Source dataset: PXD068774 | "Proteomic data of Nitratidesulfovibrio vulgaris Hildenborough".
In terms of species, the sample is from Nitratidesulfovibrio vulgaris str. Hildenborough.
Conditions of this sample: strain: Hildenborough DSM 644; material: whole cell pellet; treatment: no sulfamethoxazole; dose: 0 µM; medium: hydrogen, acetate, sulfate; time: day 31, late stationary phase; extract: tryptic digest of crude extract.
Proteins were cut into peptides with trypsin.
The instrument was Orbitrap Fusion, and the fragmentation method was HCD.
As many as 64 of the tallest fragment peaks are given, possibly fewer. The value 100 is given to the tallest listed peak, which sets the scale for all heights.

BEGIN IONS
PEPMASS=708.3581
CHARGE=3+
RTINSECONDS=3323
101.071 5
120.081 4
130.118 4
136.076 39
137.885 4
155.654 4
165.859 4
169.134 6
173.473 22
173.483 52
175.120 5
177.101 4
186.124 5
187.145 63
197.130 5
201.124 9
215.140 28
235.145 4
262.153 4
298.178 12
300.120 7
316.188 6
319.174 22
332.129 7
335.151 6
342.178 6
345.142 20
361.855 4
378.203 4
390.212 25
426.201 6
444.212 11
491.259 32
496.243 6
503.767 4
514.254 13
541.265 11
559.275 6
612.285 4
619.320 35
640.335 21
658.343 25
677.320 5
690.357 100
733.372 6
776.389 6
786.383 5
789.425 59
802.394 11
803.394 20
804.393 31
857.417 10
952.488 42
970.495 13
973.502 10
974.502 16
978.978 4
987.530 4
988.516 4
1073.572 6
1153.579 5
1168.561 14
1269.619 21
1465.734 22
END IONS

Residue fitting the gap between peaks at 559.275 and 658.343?
The peaks are 99.068 apart, matching valine (V) with residue mass 99.068.

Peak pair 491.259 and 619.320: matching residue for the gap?
The spacing comes out at 128.061. That corresponds to glutamine (Q), residue mass 128.059.

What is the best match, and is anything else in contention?
TITAGDVPVTSEYVAQTAGSR
Confidence: very high, 99%

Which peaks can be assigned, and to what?
101.071 is imm. Q, 136.076 is imm. Y, 175.120 is y1, 187.145 is a2, 197.130 is b2-H2O, 201.124 is internal VT, 215.140 is b2, 262.153 is y2, 298.178 is b3-H2O, 316.188 is b3, 319.174 is y3, 345.142 is internal TAGD, 390.212 is y4, 491.259 is y5, 514.254 is internal PVTSE, 541.265 is y10^2, 559.275 is b6, 619.320 is y6, 640.335 is b7-H2O, 658.343 is b7, 677.320 is internal PVTSEY, 690.357 is y7, 733.372 is y14^2, 789.425 is y8, 952.488 is y9, 1153.579 is b12-H2O, 1168.561 is y11, 1269.619 is y12, 1465.734 is y14
Looks chimeric with: AMEIIAEAEGQPR, charge 2, m/z 707.86; its peaks: 332.129 is b3, 786.383 is y7, 857.417 is y8, 970.495 is y9